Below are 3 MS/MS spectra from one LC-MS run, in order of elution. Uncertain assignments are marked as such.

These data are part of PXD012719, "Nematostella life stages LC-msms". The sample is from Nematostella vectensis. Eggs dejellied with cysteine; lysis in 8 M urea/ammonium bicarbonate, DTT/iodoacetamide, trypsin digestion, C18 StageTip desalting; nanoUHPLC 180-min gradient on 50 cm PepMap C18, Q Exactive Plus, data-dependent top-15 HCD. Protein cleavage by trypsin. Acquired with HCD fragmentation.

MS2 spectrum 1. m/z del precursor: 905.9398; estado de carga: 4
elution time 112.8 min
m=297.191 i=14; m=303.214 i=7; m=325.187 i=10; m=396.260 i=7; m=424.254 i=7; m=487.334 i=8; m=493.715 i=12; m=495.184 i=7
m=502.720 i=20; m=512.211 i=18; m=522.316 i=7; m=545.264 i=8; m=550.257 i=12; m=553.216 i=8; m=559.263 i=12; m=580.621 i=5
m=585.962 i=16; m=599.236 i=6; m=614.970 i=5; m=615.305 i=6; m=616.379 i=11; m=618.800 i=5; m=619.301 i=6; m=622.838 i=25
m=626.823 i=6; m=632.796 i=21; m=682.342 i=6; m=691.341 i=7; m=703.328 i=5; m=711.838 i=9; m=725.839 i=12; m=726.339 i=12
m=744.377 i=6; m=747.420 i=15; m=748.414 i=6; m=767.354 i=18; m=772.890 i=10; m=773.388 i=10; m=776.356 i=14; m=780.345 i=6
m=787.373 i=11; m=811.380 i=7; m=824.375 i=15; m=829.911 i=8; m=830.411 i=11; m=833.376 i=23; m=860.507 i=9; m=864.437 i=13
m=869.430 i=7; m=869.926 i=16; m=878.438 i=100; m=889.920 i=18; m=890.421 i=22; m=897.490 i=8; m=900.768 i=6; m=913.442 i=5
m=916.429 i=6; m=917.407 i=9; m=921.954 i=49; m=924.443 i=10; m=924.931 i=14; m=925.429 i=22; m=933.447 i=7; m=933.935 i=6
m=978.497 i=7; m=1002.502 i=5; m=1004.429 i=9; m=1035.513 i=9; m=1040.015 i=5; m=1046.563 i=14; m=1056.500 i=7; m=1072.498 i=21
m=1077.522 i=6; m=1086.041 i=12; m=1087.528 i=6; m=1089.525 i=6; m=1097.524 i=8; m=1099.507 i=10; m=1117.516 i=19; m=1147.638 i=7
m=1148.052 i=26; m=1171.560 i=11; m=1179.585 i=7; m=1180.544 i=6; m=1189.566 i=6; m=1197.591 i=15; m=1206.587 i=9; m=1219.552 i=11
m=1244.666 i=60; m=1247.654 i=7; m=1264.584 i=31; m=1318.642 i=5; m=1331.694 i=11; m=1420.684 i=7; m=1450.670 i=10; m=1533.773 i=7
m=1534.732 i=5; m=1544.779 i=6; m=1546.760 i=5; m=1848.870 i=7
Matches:
* FN(-nh3)GGGHLNHSIFWTNLSPNGGGEPTGELMEAIKR (prob. 50%)
* FNGGGHLN(-nh3)HSIFWTNLSPNGGGEPTGELMEAIKR (prob. 15%)
Assignments (top candidate): 303.214 = y2, 487.334 = y4, 493.715 = b10-H2O^2, 502.720 = b10^2, 512.211 = internal PNGGGE, 550.257 = b11-H2O^2, 553.216 = b6, 559.263 = b11^2, 585.962 = y17^3, 614.970 = y18^3, 615.305 = y18^3 13C, 616.379 = y5, 622.838 = y11^2, 632.796 = b12^2, 725.839 = b13^2, 726.339 = b13^2 13C, 744.377 = y14^2, 747.420 = y6, 767.354 = b14-H2O^2, 772.890 = y15^2, 773.388 = y15^2 13C, 776.356 = b14^2, 780.345 = b8, 824.375 = b15-H2O^2, 829.911 = y16^2, 830.411 = y16^2 13C, 833.376 = b15^2, 860.507 = y7, 869.430 = y17-H2O^2, 869.926 = y17-NH3^2, 878.438 = y17^2, 889.920 = b16^2, 890.421 = b16^2 13C, 913.442 = y18-NH3^2, 917.407 = b9, 921.954 = y18^2, 924.443 = b17-H2O^2, 924.931 = b17-NH3^2, 925.429 = b17-NH3^2 13C, 933.447 = b17^2, 978.497 = y19^2, 1004.429 = b10, 1035.513 = y20^2, 1046.563 = y9, 1077.522 = y21-NH3^2, 1086.041 = y21^2, 1089.525 = a11, 1099.507 = b11-H2O, 1117.516 = b11, 1180.544 = b23-NH3^2, 1244.666 = y11, 1264.584 = b12, 1450.670 = b13, 1544.779 = y15, 1848.870 = b17-NH3

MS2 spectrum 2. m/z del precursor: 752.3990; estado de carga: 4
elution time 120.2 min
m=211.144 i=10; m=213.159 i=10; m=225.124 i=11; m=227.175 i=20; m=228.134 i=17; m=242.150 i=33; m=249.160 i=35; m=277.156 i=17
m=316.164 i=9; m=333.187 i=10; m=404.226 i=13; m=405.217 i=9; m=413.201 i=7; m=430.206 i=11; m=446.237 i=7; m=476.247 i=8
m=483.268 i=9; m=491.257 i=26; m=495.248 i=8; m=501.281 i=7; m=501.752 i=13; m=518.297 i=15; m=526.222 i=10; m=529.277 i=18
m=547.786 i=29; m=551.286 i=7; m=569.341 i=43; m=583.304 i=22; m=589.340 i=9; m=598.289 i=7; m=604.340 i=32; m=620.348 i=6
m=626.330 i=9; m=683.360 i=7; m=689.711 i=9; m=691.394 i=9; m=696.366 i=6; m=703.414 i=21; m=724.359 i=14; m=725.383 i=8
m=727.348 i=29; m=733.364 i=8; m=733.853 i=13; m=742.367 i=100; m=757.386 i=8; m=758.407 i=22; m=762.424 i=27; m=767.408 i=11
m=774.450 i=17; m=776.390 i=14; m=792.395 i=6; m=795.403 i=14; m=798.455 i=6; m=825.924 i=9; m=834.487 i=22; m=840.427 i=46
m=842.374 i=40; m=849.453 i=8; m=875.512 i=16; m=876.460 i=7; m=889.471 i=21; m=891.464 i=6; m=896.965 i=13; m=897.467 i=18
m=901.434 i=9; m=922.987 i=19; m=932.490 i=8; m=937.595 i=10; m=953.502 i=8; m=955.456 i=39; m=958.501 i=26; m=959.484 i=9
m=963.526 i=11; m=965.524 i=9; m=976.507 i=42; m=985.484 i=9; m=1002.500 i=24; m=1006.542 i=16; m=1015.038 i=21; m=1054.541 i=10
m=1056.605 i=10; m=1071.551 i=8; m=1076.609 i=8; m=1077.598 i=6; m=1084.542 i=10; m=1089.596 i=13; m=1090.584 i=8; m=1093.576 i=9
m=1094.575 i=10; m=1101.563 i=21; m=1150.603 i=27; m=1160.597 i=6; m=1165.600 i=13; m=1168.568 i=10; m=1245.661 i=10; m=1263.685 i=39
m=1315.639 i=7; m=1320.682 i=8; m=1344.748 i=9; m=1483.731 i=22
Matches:
* YIAGLAGNNQVILPVPAFNVIN(deam)GGSHAGNK (prob. 98%)
Assignments: 242.150 = internal IAG, 249.160 = a2, 277.156 = b2, 316.164 = internal PAF, 405.217 = b4, 430.206 = internal PAFN, 495.248 = y15^3, 518.297 = b5, 529.277 = internal PAFNV, 589.340 = b6, 626.330 = internal PVPAFN, 683.360 = y28^4, 727.348 = y8, 733.364 = y15-H2O^2, 733.853 = y15-NH3^2, 742.367 = y15^2, 840.427 = y17^2, 842.374 = y9, 896.965 = y18^2, 897.467 = y18^2 13C, 953.502 = y19^2, 955.456 = y10, 985.484 = b10-NH3, 1002.500 = b10, 1084.542 = b11-NH3, 1101.563 = b11, 1168.568 = y12, 1315.639 = y13, 1483.731 = y15

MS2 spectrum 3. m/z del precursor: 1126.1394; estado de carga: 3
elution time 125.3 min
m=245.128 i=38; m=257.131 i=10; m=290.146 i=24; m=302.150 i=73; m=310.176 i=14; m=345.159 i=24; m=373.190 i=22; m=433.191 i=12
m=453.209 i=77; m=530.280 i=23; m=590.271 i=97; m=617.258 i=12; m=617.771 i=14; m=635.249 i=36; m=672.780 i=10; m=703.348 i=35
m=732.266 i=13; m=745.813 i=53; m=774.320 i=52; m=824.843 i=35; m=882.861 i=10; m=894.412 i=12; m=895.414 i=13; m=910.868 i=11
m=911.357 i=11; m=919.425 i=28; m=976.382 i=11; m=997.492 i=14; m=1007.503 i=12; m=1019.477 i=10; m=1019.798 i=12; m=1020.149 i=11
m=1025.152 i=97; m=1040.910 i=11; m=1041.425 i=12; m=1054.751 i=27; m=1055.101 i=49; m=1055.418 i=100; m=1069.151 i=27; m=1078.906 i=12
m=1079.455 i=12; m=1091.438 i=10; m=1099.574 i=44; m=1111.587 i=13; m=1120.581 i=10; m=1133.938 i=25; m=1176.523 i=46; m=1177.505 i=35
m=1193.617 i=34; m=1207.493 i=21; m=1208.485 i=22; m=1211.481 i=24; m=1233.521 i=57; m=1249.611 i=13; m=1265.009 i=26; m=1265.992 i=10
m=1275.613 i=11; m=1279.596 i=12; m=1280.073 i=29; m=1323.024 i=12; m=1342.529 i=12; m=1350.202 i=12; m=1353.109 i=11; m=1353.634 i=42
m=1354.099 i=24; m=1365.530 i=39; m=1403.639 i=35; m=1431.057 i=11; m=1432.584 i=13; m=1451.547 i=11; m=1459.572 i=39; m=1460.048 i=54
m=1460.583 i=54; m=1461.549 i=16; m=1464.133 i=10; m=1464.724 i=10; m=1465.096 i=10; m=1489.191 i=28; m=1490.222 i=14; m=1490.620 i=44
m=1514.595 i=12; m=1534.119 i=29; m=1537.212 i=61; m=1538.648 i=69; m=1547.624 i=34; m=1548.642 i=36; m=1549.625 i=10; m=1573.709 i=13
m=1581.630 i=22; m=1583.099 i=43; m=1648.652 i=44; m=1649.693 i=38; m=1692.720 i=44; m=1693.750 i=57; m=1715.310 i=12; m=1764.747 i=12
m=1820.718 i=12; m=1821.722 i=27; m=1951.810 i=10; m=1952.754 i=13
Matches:
* VLPFGMSDNFWEMGDTGPC(cam)GPC(cam)SEIHYDR picked at isotope +2 (prob. 99%)
Assignments: 290.146 = y2, 302.150 = internal PFG, 433.191 = internal PFGM, 453.209 = y3, 590.271 = y4, 617.258 = y10^2, 635.249 = internal PFGMSD, 703.348 = y5, 745.813 = y12^2, 774.320 = y13^2, 824.843 = y14^2, 910.868 = y16^2, 919.425 = y7, 976.382 = y17^2, 1040.910 = y18^2, 1054.751 = y27^3, 1079.455 = y8, 1133.938 = y19^2, 1176.523 = y9, 1207.493 = y20^2, 1233.521 = y10, 1365.530 = y23^2, 1431.057 = y24^2, 1459.572 = y25^2, 1490.620 = y12, 1534.119 = b27-H2O^2, 1547.624 = y13, 1581.630 = y27^2, 1648.652 = y14, 1820.718 = y16, 1821.722 = y16 13C, 1951.810 = y17